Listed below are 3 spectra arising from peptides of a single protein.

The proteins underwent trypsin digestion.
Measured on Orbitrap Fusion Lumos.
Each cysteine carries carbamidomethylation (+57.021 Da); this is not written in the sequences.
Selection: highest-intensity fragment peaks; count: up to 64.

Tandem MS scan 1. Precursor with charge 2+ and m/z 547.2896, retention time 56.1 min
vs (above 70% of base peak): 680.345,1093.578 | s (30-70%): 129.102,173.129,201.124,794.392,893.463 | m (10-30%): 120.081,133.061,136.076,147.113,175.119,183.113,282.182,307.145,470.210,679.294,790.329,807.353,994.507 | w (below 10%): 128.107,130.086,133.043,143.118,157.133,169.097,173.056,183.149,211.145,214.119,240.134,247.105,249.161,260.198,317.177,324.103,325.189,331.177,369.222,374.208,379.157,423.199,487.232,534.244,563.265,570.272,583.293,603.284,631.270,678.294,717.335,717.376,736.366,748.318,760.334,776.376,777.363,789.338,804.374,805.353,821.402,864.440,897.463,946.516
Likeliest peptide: VTVNPLYCK [0.99]
Ions assigned: y5+ = 680.345, p+ = 1093.578, y6+ = 794.392, y7+ = 893.463, y1-H2O+ = 129.102, a2+ = 173.129, b2+ = 201.124, y3+ = 470.210, y2+ = 307.145, Imm-Y = 136.076, y8+ = 994.507, b2-H2O+ = 183.113, y1+ = 147.113, b3-H2O+ = 282.182, y1-NH3+ = 130.086, internal-VN = 214.119, y4+ = 583.293, internal-PL = 211.145, internal-NPL = 325.189, internal-PLY = 374.208, Imm-C(cam) = 133.043, y6-NH3+ = 777.363, internal-PL-CO = 183.149, internal-PLYC = 534.244, internal-YC = 324.103

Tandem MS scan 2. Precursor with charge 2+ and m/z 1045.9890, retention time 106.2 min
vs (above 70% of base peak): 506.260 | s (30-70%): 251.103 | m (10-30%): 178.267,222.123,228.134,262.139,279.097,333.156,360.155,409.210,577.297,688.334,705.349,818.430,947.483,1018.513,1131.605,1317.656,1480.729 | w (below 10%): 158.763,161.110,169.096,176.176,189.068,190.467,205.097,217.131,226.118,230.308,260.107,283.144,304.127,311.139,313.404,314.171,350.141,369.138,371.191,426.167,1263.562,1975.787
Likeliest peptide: DYFGQYGEIAELQAPFDK [0.99]
Ions assigned: y4+ = 506.260, a2+ = 251.103, b2+ = 279.097, internal-PFD = 360.155, y5+ = 577.297, y9+ = 1018.513, y2+ = 262.139, y13+ = 1480.729, y12+ = 1317.656, y7+ = 818.430, y6-NH3+ = 688.334, y10+ = 1131.605, y6+ = 705.349, y8+ = 947.483, y3+ = 409.210, internal-FGQ = 333.156, internal-ELQ = 371.191, internal-FG = 205.097, internal-EIA = 314.171, internal-YF = 311.139, b3+ = 426.167, internal-YF-CO = 283.144, internal-AP = 169.096

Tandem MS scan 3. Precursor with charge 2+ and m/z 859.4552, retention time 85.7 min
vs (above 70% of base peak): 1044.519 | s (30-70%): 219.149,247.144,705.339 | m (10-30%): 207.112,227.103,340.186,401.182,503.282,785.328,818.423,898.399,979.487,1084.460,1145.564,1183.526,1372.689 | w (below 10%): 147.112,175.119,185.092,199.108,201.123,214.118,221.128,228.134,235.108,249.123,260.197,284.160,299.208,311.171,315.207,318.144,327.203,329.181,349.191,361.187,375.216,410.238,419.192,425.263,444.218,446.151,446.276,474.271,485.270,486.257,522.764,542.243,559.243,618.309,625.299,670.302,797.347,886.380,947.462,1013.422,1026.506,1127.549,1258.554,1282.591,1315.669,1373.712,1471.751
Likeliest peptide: VFVGGLTPEISDQDLK [0.99]
Ions assigned: y9+ = 1044.519, a2+ = 219.149, b2+ = 247.144, y6+ = 705.339, y10+ = 1145.564, y13+ = 1372.689, y7+ = 818.423, internal-PE = 227.103, y4+ = 503.282, internal-PEI = 340.186, internal-PEISD = 542.243, y5+ = 618.309, internal-SDQD = 446.151, internal-GGL = 228.134, internal-GGLT = 329.181, y4-NH3+ = 486.257, internal-VGG = 214.118, y8+ = 947.462, y2+ = 260.197, internal-IS = 201.123, y1+ = 147.112, y9-H2O+ = 1026.506, y12+ = 1315.669, internal-FVGG = 361.187, y14+ = 1471.751, internal-PEISDQ = 670.302, y10-H2O+ = 1127.549, y4-H2O+ = 485.270, internal-TP = 199.108, y9++ = 522.764, internal-VGGL = 327.203
Probable co-eluting peptide: SFTTVVADTGDFEAMK (2+), giving b2+ = 235.108, y3+ = 349.191, y5+ = 625.299, y7+ = 797.347, y8+ = 898.399, y9+ = 1013.422, y10+ = 1084.460, y11+ = 1183.526, y12+ = 1282.591

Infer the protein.
RRM domain-containing protein (g.21648, A0A1B6GXQ8, Cuerna arida).

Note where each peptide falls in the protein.
VTVNPLYCK (91-99), VFVGGLTPEISDQDLK (100-115), DYFGQYGEIAELQAPFDK (116-133).

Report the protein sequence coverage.
The peptides cover 43 of the 263 residues, i.e. 16%.